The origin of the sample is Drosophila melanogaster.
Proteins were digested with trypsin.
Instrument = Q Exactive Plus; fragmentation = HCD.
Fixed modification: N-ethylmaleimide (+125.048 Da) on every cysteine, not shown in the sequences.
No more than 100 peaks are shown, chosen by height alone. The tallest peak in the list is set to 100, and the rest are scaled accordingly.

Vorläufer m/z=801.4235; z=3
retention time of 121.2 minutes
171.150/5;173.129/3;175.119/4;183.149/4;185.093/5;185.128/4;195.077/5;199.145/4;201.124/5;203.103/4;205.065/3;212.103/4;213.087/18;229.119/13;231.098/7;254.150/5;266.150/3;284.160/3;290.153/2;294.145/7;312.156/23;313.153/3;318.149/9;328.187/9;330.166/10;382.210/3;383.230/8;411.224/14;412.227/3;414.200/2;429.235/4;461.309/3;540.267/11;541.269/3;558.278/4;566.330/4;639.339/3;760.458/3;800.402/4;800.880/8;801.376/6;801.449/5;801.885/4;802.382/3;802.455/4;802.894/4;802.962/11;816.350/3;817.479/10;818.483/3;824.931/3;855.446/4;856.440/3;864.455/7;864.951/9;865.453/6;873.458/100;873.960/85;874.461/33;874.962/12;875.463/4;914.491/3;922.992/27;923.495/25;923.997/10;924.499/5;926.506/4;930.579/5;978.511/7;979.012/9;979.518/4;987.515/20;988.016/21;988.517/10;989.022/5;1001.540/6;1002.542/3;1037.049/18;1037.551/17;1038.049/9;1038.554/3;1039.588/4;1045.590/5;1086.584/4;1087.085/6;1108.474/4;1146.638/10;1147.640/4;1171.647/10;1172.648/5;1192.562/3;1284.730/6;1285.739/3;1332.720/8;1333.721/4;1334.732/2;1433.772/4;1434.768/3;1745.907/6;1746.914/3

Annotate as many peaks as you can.
461.309 is y4+, 760.458 is y7+, 817.479 is y8+, 1045.590 is y10+, 1146.638 is y11+, 1332.720 is y12+, 1433.772 is y13+, 824.931 is y15++, 1745.907 is y16+, 873.458 is y16++, 922.992 is y17++, 987.515 is y18++, 1037.049 is y19++, 1086.584 is y20++, 231.098 is b2+, 330.166 is b3+, 429.235 is b4+, 558.278 is b5+, 864.455 is y16-H2O++, 864.951 is y16-NH3++, 978.511 is y18-H2O++, 213.087 is b2-H2O+, 312.156 is b3-H2O+, 411.224 is b4-H2O+, 540.267 is b5-H2O+, 639.339 is b6-H2O+, 203.103 is a2+, 171.150 is VV-CO internal, 173.129 is TV-CO internal, 199.145 is VV internal, 201.124 is TV internal, 212.103 is PN internal, 229.119 is VE internal, 313.153 is PNT internal, 328.187 is VVE internal, 414.200 is PNTT internal, 412.227 is b4-H2O+ isotope, 541.269 is b5-H2O+ isotope, 818.483 is y8+ isotope, 865.453 is y16-NH3++ isotope, 873.960 is y16++ isotope, 874.461 is y16++ 2nd isotope, 874.962 is y16++ 3rd isotope, 923.495 is y17++ isotope, 923.997 is y17++ 2nd isotope, 924.499 is y17++ 3rd isotope, 979.012 is y18-H2O++ isotope, 979.518 is y18-H2O++ 2nd isotope, 988.016 is y18++ isotope, 988.517 is y18++ 2nd isotope, 989.022 is y18++ 3rd isotope, 1037.551 is y19++ isotope, 1038.049 is y19++ 2nd isotope, 1038.554 is y19++ 3rd isotope, 1087.085 is y20++ isotope, 1147.640 is y11+ isotope, 1333.721 is y12+ isotope, 1334.732 is y12+ 2nd isotope, 1434.768 is y13+ isotope, 1746.914 is y16+ isotope

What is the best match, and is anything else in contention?
1. ETVVEVPNTTWTDIGGLESVKK: 99%
Probably co-isolated: M[Oxidation]GLIGLANTVAIEGAR, charge 2, m/z 801.44; its peaks: 175.119 is y1+, 205.065 is b2+, 318.149 is b3+, 1001.540 is y10+, 1171.647 is y12+, 1284.730 is y13+